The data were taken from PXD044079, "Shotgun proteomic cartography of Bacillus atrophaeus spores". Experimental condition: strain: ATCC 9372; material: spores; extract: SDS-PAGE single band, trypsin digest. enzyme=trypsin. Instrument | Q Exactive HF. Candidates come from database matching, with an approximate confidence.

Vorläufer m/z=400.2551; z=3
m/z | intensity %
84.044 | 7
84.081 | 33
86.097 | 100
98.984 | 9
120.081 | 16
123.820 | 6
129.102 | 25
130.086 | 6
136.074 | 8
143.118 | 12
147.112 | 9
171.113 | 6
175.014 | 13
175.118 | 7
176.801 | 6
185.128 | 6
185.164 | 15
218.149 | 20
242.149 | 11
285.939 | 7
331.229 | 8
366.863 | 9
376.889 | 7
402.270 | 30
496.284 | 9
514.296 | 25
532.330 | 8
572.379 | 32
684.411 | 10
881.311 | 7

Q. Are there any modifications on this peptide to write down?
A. The answer is no.

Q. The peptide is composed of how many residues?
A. Number of residues: 13.

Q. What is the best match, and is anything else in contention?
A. KLGGTGLGLAIAK
Posterior probability: 0.99
Runners-up: -

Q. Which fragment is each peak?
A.
147.112  y1
218.149  y2
331.229  y3
402.270  y4
572.379  y6
514.296  b6
129.102  y1-18
130.086  y1-17
496.284  b6-18
143.118  int(LG-28)
171.113  int(LG)
185.128  int(LA)
242.149  int(GLA)
84.081  immonium K-17
86.097  immonium L/I

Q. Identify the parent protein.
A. histidine kinase (BATR1942_18290, A0ABN3ZF03), residues 560 to 572.

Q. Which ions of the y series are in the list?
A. y1, y2, y3, y4 and y6.